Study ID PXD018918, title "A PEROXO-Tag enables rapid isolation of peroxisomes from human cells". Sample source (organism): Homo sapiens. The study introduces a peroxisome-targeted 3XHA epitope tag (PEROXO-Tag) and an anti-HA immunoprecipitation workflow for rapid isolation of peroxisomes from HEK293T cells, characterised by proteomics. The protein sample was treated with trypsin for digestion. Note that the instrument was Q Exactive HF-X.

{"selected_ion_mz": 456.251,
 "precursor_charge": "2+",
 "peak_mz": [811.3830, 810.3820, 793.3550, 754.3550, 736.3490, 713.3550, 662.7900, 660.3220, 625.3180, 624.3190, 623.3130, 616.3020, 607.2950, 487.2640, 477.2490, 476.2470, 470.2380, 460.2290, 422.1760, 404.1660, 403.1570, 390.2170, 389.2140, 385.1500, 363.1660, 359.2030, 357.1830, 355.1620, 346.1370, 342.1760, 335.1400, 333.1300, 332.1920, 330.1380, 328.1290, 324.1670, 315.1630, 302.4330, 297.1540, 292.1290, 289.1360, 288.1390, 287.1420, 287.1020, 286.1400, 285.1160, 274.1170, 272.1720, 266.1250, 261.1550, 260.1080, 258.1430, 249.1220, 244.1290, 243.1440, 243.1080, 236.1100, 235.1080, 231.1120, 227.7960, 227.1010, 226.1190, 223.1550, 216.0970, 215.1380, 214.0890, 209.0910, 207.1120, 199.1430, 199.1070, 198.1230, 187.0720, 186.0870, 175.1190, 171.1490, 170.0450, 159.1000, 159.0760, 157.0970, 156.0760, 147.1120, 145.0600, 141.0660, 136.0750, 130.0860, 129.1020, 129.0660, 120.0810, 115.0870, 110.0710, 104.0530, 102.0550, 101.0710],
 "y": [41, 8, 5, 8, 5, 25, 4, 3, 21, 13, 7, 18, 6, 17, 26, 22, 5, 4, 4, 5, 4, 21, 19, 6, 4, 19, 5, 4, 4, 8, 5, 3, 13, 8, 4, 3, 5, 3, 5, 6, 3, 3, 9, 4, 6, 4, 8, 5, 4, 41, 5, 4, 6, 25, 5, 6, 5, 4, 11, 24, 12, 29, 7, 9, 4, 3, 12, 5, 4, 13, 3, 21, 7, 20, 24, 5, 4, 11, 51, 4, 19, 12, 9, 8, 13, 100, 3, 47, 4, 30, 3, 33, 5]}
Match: VVPEQPSR
Certainty: good, 90%
Cleavages seen: 5 of 7 | Protein: Trans-Golgi network integral membrane protein 2 (TGOLN2, O43493) | Position in protein: 252-259 | Observed mass: 910.487 Da
What each peak is:
* 102.0550 = imm. E
* 713.3550 = y(6)
* 171.1490 = a(2)
* 175.1190 = y(1)
* 359.2030 = y(3)
* 616.3020 = y(5)
* 487.2640 = y(4)
* 342.1760 = y(3)-NH3
* 357.1830 = y(6)++
* 101.0710 = imm. Q
* 470.2380 = y(4)-NH3
* 199.1430 = b(2)